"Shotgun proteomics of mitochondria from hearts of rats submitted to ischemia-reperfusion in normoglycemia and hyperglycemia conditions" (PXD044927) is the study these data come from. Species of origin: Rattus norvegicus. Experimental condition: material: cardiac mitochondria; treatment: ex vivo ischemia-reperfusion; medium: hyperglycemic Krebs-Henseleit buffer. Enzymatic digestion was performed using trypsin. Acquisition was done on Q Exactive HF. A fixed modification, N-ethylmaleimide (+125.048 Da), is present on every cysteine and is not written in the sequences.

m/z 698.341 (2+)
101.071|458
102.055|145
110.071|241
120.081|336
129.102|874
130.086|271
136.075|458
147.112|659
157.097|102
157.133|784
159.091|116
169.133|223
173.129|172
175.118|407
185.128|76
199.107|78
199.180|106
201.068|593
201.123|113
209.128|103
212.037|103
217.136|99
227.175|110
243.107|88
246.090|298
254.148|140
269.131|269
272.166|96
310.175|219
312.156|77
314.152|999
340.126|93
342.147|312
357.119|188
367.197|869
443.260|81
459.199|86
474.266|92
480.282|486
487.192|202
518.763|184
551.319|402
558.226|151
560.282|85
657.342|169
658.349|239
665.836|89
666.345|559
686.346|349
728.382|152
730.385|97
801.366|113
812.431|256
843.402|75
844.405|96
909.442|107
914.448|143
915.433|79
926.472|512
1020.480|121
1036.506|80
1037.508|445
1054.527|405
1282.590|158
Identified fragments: 101.071 [imm. Q]; 120.081 [imm. F]; 129.102 [y1-H2O]; 130.086 [y1-NH3]; 136.075 [imm. Y]; 147.112 [y1]; 157.133 [int(AL-CO)]; 185.128 [int(AL)]; 243.107 [int(QN)]; 310.175 [y2]; 314.152 [a2]; 342.147 [b2]; 367.197 [y3]; 480.282 [y4]; 551.319 [y5]; 812.431 [y7]; 909.442 [y8-NH3]; 926.472 [y8]; 1037.508 [y9-NH3]; 1054.527 [y9]; 1282.590 [y10]
Candidates, best first:
1) LCQNNFALGYK: very strong
Chemical formula: C63H94N16O18S | Backbone bonds with an ion: 9 of 10 | Protein: Non-selective voltage-gated ion channel VDAC3 (Vdac3, Q9R1Z0) | Location: 164-174 | Observed mass: 1394.667 Da | Order not fixed by the main ion series: N5-F6